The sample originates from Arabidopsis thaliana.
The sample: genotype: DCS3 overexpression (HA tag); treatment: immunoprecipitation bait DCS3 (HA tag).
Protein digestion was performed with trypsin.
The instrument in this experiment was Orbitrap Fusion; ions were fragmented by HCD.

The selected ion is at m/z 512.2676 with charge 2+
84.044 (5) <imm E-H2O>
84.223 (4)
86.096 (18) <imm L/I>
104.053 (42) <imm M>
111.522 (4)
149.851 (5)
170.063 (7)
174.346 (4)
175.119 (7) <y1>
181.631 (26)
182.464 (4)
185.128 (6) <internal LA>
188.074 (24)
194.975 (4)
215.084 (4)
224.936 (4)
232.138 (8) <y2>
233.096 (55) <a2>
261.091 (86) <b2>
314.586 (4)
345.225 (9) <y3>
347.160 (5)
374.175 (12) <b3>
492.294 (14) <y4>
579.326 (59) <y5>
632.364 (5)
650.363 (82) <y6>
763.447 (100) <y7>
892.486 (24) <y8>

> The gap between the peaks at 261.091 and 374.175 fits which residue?
Here the gap is 113.084, a match for leucine or isoleucine (L/I) with its residue mass of 113.084.

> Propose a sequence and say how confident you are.
MELASFLGR (99%)

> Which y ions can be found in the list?
y1, y2, y3, y4, y5, y6, y7 and y8.

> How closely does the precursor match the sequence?
The calculated value is m/z 512.2682, and the resulting error is -1.2 ppm.